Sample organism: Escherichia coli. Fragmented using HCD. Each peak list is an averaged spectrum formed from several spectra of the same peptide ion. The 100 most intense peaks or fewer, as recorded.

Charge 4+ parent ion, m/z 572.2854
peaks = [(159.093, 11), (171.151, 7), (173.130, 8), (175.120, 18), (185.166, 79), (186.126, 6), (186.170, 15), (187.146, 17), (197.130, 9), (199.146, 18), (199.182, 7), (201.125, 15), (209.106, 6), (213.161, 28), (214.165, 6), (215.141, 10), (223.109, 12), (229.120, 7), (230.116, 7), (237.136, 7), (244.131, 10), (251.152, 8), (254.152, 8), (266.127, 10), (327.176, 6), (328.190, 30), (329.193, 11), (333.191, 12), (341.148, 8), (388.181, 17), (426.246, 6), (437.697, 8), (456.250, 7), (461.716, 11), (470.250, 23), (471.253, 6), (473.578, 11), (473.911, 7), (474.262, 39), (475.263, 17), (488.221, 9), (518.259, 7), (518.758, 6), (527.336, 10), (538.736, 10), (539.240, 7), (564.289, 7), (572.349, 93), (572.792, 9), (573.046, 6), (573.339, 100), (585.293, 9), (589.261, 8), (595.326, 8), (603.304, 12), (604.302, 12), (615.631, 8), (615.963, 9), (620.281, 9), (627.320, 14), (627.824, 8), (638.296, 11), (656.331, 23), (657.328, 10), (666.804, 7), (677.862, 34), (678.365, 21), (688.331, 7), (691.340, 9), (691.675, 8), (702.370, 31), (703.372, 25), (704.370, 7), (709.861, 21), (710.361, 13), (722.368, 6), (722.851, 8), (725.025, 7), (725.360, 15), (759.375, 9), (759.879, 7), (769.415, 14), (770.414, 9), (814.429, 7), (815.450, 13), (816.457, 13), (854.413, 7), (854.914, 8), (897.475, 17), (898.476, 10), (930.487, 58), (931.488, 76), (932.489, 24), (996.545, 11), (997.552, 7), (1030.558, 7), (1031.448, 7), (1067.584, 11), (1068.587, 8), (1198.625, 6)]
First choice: ITAGVHAEN[+0.9840]GHMAVQLWHTGR (firm, 99%)
Modifications: deamidation on N9
Molecular formula: C99H152N32O29S
Share of listed intensity explained: 22%
Protein match: N-ethylmaleimide reductase (nemA, P77258)
Position in protein: 87-107
Protein's organism: Escherichia coli
Explained peaks:
mz,ion
175.120,y1+
333.191,y3+
470.250,y4+
656.331,y5+
769.415,y6+
897.475,y7+
996.545,y8+
1067.584,y9+
1198.625,y10+
854.413,y15++
615.631,y16+++
691.340,y19+++
518.758,y19++++
725.025,y20+++
215.141,b2+
759.375,b15++
197.130,b2-H2O+
187.146,a2+
230.116,int TAG
159.093,Imm-W
471.253,y4+ M+1
615.963,y16+++ M+1
657.328,y5+ M+1
691.675,y19+++ M+1
725.360,y20+++ M+1
759.879,b15++ M+1
770.414,y6+ M+1
854.914,y15++ M+1
898.476,y7+ M+1
997.552,y8+ M+1
1068.587,y9+ M+1